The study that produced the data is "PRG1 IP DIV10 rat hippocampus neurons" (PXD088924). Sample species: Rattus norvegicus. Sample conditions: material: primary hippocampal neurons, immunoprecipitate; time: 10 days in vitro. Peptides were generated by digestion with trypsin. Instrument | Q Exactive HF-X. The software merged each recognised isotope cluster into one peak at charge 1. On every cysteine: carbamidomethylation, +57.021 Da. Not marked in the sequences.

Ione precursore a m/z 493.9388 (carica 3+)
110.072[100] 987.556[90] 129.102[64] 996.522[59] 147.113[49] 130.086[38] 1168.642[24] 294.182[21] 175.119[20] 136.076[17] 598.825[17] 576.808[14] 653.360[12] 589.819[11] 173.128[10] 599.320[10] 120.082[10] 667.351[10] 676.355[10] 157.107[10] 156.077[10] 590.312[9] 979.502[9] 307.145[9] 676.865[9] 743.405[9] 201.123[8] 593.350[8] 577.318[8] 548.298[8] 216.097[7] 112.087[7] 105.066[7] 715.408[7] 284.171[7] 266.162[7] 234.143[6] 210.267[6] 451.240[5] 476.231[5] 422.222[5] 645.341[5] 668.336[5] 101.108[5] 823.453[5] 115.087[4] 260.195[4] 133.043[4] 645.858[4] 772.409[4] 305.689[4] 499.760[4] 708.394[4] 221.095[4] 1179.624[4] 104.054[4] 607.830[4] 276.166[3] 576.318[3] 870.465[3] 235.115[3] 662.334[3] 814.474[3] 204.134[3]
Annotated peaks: 101.108 imm. K, 110.072 imm. H, 112.087 imm. R-NH3, 129.102 y(1)-H2O, 130.086 y(1)-NH3, 147.113 y(1), 173.128 TV-CO internal, 201.123 TV internal, 266.162 y(2)-H2O, 284.171 y(2), 305.689 b(5)++, 548.298 b(10)++, 589.819 b(11)-H2O++, 590.312 b(11)-NH3++, 593.350 b(5)-NH3, 598.825 b(11)++, 599.320 y(5), 667.351 b(12)++, 668.336 y(6)-H2O, 979.502 b(9)-NH3, 996.522 b(9), 1179.624 b(11)-NH3
Sequence: RPTVRPSSDVTHK
Match confidence: 0.99
Close rivals: none close
PTMs: none
Formula: C62H106N22O20
Monoisotopic mass: 1478.7954 Da
Mass error: -0.5 ppm
Cleavages seen: 6 of 12
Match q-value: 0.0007
Measured neutral mass: 1478.795 Da
Order taken from the database: R1-R5, P6-S8